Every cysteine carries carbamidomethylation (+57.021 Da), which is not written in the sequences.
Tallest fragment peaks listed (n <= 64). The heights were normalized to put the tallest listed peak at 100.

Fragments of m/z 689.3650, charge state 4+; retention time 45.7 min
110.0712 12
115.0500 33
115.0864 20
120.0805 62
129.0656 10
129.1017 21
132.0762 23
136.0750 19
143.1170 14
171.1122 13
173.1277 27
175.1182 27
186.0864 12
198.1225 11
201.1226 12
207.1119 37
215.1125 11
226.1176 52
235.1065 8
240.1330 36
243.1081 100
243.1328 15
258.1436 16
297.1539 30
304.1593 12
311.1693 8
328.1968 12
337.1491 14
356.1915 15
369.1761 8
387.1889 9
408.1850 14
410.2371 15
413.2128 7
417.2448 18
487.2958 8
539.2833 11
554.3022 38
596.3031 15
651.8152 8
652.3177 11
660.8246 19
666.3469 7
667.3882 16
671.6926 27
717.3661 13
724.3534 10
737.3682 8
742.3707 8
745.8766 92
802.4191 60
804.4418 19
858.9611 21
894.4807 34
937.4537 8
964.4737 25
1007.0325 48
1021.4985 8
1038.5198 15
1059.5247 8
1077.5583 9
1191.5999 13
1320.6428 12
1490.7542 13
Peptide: GGQLGSLEPQALLGLENLCHLHLER, 99%
Calculated monoisotopic mass: 2753.4283 Da
Mass error: +0.9 ppm
Cleavages seen: 20 of 24
Protein match: Insulin-like growth factor-binding protein complex acid labile subunit (IGFALS, P35858)
Residues: 107-131
Protein's organism: Homo sapiens
Order not fixed by the main ion series: S6-E8, P9-Q10
Explained peaks:
b3	243.1081
y12^2	745.8766
y13^2	802.4191
internal-PQ	226.1176
y17^2	1007.0325
y4	554.3022
internal-LGS-H2O	240.1330
y15^2	894.4807
b2	115.0500
internal-PQA	297.1539
y17^3	671.6926
y1	175.1182
internal-SL-CO	173.1277
y7	964.4737
y14^2	858.9611
y6	804.4418
y10^2	660.8246
y3	417.2448
y5	667.3882
internal-LGS	258.1436
y9^2	596.3031
b4	356.1915
internal-LE	243.1328
internal-PQAL	410.2371
b11	1038.5198
internal-LG-CO	143.1170
internal-LG	171.1122
y11^2	717.3661
y9	1191.5999
y12	1490.7542
H immonium	110.0712
y2	304.1593
internal-SL	201.1226
y10	1320.6428
a4	328.1968
internal-GQ	186.0864
a3	215.1125
internal-PQ-CO	198.1225
y10-NH3^2	652.3177
y8^2	539.2833
b8-H2O	724.3534
internal-GSLE	387.1889
y8	1077.5583
y12-NH3^2	737.3682
y10-H2O^2	651.8152
b11-NH3	1021.4985
b8	742.3707
b5	413.2128

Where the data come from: Source organism: Homo sapiens. Experimental condition: material: urine; clinical group: healthy; extract: protein fraction (ultrafiltration retentate, digested); fraction: fraction 7-9; method: LC-MS/MS, Q Exactive. Note that fragmentation was by HCD.